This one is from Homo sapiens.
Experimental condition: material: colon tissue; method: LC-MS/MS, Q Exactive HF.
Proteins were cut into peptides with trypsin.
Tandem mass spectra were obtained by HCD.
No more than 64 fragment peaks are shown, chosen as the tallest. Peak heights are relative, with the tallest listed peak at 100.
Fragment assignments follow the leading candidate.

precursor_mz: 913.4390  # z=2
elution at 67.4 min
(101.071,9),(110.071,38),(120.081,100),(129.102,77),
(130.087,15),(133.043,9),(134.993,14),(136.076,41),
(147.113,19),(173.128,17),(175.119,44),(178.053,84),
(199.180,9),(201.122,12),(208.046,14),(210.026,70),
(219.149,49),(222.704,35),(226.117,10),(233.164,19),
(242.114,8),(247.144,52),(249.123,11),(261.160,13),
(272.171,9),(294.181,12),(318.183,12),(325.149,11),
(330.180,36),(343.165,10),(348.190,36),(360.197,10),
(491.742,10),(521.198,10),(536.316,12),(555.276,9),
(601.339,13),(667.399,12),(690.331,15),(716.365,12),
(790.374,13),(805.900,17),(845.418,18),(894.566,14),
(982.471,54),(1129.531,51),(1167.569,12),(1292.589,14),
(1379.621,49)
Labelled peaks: y1 at 175.12, y3 at 360.20, y5 at 601.34, y6 at 716.37, y7 at 845.42, y8 at 982.47, y8 2+ at 491.74, y9 at 1129.53, y10 at 1292.59, y11 at 1379.62, y11 2+ at 690.33, y13 2+ at 790.37, b2 at 247.14, b3 at 348.19, b3-H2O at 330.18, a2 at 219.15, internal TV-CO at 173.13, internal TV at 201.12, internal FT at 249.12, imm. Q at 101.07, imm. H at 110.07, imm. F at 120.08, imm. Y at 136.08
Candidate: VFTVSYFHEDLQGQR, probability 0.90
Modifications: none; Precursor mass error: -8.8 ppm; Share of listed intensity explained: 57%; Backbone bonds with an ion: 11 of 14; Taxon: Homo sapiens; Measured neutral mass: 1824.863 Da; Residues whose order the peaks leave open: V1-F2, L11-Q12, G13-Q14